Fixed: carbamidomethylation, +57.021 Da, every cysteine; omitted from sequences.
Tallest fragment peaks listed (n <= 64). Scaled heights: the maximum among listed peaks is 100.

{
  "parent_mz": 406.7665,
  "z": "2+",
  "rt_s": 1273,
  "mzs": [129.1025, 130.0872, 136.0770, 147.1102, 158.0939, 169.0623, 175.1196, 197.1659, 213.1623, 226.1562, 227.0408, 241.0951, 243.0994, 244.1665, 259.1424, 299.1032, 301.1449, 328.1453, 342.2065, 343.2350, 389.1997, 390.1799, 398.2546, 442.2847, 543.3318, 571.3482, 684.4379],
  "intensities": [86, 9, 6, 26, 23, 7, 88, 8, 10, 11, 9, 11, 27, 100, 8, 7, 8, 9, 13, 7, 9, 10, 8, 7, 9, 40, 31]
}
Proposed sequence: KLVEVPK (prob. 0.99)
Precursor mass error: +2.1 ppm
Share of listed intensity explained: 52%
Bonds covered: 4 of 6
Source protein: 2-oxoglutarate dehydrogenase E1 component (sucA, Q57AX5)
Protein positions: 620-626
Measured neutral mass: 811.518 Da
Ion assignments: y1-H2O (129.1025) | y1-NH3 (130.0872) | y2-H2O (226.1562) | y2 (244.1665) | int(LVE) (342.2065) | y3 (343.2350) | precursor-NH3++ (398.2546) | y5 (571.3482) | y6 (684.4379)

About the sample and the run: The sample under study is from Brucella abortus. Sample conditions: strain: 104-M; material: cells. Proteolysis: trypsin. Instrument | Q Exactive.